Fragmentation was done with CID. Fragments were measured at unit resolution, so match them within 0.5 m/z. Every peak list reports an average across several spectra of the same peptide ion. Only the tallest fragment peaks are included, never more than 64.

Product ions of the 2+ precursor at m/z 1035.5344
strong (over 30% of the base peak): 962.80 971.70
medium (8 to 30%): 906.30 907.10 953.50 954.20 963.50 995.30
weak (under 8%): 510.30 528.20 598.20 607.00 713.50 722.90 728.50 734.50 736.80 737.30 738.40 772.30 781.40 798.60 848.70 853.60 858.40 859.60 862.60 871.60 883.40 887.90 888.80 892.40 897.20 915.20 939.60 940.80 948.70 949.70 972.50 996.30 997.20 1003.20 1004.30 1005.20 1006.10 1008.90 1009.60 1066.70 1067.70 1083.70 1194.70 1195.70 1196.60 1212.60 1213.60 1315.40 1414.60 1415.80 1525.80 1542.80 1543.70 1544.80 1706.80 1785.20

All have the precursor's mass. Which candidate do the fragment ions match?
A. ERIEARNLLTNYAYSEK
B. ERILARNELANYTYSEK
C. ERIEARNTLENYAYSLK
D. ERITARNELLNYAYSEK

(C)

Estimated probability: 99%
Fragment matches: 962.80: b(16)++ | 953.50: b(8)-NH3 | 906.30: b(15)++ | 528.20: b(4) | 858.40: y(7) | 1195.70: b(10)-NH3 | 1212.60: b(10) | 1196.60: b(10)-NH3 isotope | 1194.70: b(10)-H2O | 859.60: y(7) isotope | 1525.80: y(13)-NH3 | 1706.80: b(14)-NH3 | 1213.60: b(10) isotope | 738.40: b(6)-NH3 | 737.30: b(6)-H2O